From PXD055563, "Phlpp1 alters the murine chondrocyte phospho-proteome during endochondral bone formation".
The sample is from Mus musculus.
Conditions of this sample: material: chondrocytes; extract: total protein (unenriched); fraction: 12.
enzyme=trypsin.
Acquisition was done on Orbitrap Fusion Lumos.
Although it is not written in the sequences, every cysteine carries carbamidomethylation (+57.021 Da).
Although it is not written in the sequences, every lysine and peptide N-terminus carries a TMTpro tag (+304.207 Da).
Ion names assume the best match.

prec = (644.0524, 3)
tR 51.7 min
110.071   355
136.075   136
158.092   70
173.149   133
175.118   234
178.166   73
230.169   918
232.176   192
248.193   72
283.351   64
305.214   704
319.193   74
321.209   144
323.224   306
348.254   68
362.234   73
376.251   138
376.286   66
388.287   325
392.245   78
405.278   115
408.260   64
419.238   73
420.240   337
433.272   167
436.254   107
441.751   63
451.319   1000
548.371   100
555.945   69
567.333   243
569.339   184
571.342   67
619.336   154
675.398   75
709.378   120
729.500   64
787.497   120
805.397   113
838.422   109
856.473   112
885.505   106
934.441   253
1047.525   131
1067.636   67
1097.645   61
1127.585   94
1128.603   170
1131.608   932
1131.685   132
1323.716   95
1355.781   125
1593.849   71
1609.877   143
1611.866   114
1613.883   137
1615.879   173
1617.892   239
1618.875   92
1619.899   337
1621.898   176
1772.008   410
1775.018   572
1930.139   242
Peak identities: 451.319 (y1+); 420.240 (b1+); 619.336 (b3+); 805.397 (b5+); 934.441 (b6+); 1047.525 (b7+); 392.245 (a1+); 1930.139 (parent+); 305.214 (cleaved tag)
Candidates: {"DAQGEELKK": "secure"}
Calculated monoisotopic mass: 1929.1353 Da | Precursor mass error: +0.0 ppm | Bond coverage: 6 of 8 | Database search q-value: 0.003 | Observed mass: 1929.135 Da